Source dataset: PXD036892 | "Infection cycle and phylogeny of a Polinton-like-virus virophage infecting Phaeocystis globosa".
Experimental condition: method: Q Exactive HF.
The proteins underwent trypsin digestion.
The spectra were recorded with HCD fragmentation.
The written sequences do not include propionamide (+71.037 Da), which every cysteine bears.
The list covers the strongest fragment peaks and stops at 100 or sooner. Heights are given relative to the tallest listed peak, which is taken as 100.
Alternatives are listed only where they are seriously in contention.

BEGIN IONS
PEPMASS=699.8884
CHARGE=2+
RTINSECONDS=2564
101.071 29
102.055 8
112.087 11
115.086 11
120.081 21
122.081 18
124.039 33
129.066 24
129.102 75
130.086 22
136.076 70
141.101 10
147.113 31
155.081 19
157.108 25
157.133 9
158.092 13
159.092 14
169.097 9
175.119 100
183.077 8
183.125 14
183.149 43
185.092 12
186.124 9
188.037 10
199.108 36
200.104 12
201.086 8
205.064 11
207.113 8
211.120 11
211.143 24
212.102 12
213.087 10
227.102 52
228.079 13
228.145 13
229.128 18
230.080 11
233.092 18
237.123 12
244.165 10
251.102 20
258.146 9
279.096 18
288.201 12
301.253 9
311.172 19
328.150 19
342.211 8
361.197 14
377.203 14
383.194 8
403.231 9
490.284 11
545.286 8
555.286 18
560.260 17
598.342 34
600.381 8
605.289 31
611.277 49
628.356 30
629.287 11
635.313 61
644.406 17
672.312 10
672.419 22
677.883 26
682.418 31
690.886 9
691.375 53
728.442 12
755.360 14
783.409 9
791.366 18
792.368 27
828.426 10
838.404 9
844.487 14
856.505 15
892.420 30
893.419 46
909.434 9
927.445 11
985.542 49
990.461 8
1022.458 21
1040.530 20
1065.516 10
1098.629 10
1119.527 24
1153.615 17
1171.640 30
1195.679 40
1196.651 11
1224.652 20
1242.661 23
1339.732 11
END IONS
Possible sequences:
* RAPTEAEATLIAR: 99%
Calculated mass: 1397.7627 Da
Error: -0.3 ppm
Explained intensity: 24%
Cleavages seen: 8 of 12
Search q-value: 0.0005
From protein: Uncharacterized protein (PANT1444_LOCUS19594, A0A7S0I239)
Residues whose order the peaks leave open: P3-E5, A6-E7, A8-T9
Peak identities: 102.055 (immonium E) | 112.087 (immonium R-NH3) | 157.108 (y1-H2O) | 158.092 (y1-NH3) | 175.119 (y1) | 211.120 (b2-NH3) | 228.145 (b2) | 229.128 (y2-NH3) | 328.150 (internal PTE) | 342.211 (y3-NH3) | 555.286 (b5) | 644.406 (y6) | 690.886 (precursor-H2O++) | 691.375 (precursor-NH3++) | 755.360 (b7) | 844.487 (y8) | 909.434 (b9-H2O) | 927.445 (b9) | 1040.530 (b10) | 1153.615 (b11) | 1171.640 (y11) | 1196.651 (a12) | 1224.652 (b12) | 1242.661 (y12)